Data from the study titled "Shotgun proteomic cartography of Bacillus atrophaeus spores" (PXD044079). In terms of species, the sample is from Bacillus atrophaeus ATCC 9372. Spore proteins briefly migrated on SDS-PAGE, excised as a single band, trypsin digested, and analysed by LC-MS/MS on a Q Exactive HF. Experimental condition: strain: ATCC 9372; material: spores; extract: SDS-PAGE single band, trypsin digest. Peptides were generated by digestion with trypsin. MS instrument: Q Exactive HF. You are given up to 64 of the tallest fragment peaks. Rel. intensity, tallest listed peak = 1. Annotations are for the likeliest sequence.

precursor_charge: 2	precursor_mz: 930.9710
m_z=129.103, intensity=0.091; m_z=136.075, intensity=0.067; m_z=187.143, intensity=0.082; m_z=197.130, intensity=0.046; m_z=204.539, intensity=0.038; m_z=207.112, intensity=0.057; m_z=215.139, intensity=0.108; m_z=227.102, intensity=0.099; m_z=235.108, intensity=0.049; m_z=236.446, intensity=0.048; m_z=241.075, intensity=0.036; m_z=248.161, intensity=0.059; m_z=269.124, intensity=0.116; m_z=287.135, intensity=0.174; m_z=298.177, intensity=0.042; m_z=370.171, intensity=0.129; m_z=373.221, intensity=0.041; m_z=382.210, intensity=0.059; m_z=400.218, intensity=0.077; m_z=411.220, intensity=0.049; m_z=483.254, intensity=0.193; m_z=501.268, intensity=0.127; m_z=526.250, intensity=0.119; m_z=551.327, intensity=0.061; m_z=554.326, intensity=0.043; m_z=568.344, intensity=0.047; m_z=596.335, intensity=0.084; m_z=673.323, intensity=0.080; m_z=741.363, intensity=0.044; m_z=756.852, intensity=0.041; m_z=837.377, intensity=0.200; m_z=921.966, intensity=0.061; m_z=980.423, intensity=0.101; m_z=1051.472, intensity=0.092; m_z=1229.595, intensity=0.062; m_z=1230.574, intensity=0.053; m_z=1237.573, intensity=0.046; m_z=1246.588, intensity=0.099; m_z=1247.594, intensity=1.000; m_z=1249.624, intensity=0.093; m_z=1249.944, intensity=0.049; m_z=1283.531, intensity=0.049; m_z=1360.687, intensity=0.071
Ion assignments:
y2+ +TK: 248.16
y3+ +Y: 411.22
y4+ +N(+0.98): 526.25
y5+ +F: 673.32
y8+ +GSY: 980.42
y9+ +A: 1051.47
y11+ +PV: 1247.59
y12+ +I: 1360.69
b2+ +IT: 215.14
b4+ +GQ: 400.22
b5+ +T: 501.27
y1-H2O+: 129.10
y11-H2O+: 1229.60
y11-NH3+: 1230.57
b2-H2O+: 197.13
b4-H2O+: 382.21
b5-H2O+: 483.25
b6-H2O+: 596.34
a2+: 187.14
precursor-H2O++: 921.97
int(TGQ-H2O): 269.12
int(TGQ): 287.14
immonium Y: 136.08
Best candidate: ITGQTIPVAGSYFN(+0.98)YTK, probability 0.99
Molecular formula: C86H129N19O27
Calculated mass: 1859.9305 Da
Share of listed intensity explained: 69%
Bond coverage: 10 of 16
Species: Bacillus atrophaeus
Residues the ladder does not order: I1-T2, G3-Q4, P7-V8, G10-Y12, T16-K17